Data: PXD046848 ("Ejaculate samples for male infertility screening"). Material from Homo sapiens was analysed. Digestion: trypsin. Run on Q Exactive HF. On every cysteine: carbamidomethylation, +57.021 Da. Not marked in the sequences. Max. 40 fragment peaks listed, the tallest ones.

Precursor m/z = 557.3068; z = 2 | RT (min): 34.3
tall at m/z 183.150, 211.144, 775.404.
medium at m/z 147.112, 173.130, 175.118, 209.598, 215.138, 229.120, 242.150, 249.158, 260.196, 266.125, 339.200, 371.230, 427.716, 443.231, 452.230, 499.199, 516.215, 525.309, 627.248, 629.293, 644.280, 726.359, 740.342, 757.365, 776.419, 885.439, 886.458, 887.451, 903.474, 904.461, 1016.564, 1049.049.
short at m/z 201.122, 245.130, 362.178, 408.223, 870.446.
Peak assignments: y1 +K 147.112 | y2 +L 260.196 | y4 +HQ 525.309 | y6 +SY 775.404 | y7 +Q 903.474 | y7++ 452.230 | y8 +L 1016.564 | b2 +PL 211.144 | b3 +Q 339.200 | b6 +SYH 726.359 | b7++ +Q 427.716 | y3-NH3 371.230 | y7-NH3 886.458 | y7-H2O++ 443.231 | b4-H2O 408.223 | a2 183.150 | int LQ 242.150 | int HQ 266.125 | int QSYH 516.215
Call: PLQSYHQLK
Certainty: 99%
Formula: C51H80N14O14
Theoretical neutral mass: 1112.5978 Da
Precursor error: +1.1 ppm
Share of listed intensity explained: 68%
Cleavages seen: 7 of 8
Protein: Protein-glutamine gamma-glutamyltransferase 4 (TGM4, P49221)
Residues: 51-59
Organism: Homo sapiens
Precursor neutral mass: 1112.599 Da
Cleavage: one end was not made by the enzyme
Residues whose order the peaks leave open: S4-Y5